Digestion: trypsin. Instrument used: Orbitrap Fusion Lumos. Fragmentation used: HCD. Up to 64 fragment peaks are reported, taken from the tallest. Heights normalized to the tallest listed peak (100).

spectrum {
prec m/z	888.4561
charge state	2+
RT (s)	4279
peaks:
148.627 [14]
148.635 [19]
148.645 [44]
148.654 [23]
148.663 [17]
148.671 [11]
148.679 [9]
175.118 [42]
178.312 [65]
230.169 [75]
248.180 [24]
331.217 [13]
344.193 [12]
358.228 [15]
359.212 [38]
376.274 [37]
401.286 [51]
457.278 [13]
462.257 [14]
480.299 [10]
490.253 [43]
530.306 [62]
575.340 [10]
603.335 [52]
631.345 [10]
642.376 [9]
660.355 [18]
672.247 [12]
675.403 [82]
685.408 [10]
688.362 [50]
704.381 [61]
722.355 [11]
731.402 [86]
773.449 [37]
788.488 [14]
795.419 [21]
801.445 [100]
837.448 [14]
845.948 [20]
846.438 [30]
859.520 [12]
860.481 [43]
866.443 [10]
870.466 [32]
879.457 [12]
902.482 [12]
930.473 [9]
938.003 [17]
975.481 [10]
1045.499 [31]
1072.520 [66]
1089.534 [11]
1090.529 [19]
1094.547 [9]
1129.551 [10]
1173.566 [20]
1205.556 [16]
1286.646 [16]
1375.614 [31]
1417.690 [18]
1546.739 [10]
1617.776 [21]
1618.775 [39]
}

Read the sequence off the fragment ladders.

The neutral mass of the precursor (m/z 888.4561, 2+) is 1774.898 Da.

y series read C-terminus first; origin at water plus a proton (19.018):
y1 175.118: +156.100 = R
y3 401.286: +226.168 = perhaps L/I + L/I
y(n) 731.402: +330.116 = an unassigned stretch
y(n) 846.438: +115.036 = D
y(n) 975.481: +129.043 = E
y(n) 1072.520: +97.039 = P
y(n) 1173.566: +101.046 = T
y(n) 1286.646: +113.080 = L/I
y(n) 1417.690: +131.044 = M
Last y ion to whole peptide (MH+): 358.21 = E with the terminal +229.16

Here is the b series, read from the N-terminus and starting from a proton (1.007):
b1 359.212: +358.205 = E with the terminal +229.16
b2 490.253: +131.041 = M
b3 603.335: +113.082 = L/I
b4 704.381: +101.046 = T
b5 801.445: +97.064 = P
b6 930.473: +129.028 = E
b7 1045.499: +115.026 = D
b(n) 1375.614: +330.115 = an unassigned stretch
Interval from the last b ion to the full peptide (MH+ less H2O): 382.28 = an unassigned stretch

These singly charged ions give only part of the sequence: (+229.16)-EMLTPED<330.115><226.168>R. L stands for leucine or isoleucine, which have the same mass.

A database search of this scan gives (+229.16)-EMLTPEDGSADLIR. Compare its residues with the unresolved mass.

GSAD accounts for the 330.115 gap (calc. 330.118).
LI accounts for the 226.168 gap (calc. 226.168).
Total: 1774.897 Da calculated, 1774.898 Da from the precursor.

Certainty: 0.99
Assignments: 175.118 [y1], 401.286 [y3], 731.402 [y7], 846.438 [y8], 975.481 [y9], 1072.520 [y10], 1173.566 [y11], 1286.646 [y12], 1417.690 [y13], 359.212 [b1], 490.253 [b2], 603.335 [b3], 704.381 [b4], 801.445 [b5], 930.473 [b6], 1045.499 [b7], 1375.614 [b11], 331.217 [a1], 462.257 [a2], 575.340 [a3], 902.482 [a6], 879.457 [precursor-H2O^2], 230.169 [cleaved tag]